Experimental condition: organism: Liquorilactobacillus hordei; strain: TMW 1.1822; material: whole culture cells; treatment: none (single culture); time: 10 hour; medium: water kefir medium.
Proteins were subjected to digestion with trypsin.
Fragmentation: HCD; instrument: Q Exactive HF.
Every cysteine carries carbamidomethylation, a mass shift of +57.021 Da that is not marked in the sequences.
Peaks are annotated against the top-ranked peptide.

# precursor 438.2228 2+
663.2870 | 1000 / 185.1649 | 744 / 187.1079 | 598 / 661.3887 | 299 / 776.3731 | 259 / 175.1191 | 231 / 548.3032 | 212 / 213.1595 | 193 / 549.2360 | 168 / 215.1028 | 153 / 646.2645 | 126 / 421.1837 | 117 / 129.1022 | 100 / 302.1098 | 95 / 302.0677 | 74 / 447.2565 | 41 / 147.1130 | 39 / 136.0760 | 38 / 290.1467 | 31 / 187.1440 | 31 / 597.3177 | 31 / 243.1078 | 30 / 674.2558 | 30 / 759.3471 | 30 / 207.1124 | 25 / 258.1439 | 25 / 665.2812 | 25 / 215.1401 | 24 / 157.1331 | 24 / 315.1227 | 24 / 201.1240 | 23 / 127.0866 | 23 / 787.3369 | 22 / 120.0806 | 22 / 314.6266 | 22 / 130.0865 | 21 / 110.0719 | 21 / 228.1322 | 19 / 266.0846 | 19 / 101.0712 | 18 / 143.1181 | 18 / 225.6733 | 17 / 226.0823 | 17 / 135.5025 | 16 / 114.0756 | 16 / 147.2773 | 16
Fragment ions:
ion	m/z
y1	175.1191
y2	290.1467
y3	421.1837
y4	549.2360
y5	663.2870
y6	776.3731
b2	213.1595
y5-17	646.2645
y6-17	759.3471
a2	185.1649
int. LN	228.1322
int. NQ	243.1078
imm Q	101.0712
Likeliest peptide: VLNQMDR
Confidence: near certain
PTMs: none
Monoisotopic mass: 874.4331 Da
Explained intensity: 58%
Bonds covered: 6 of 6
Species: Liquorilactobacillus hordei
Neutral mass: 874.431 Da
Stretches of unproven order: none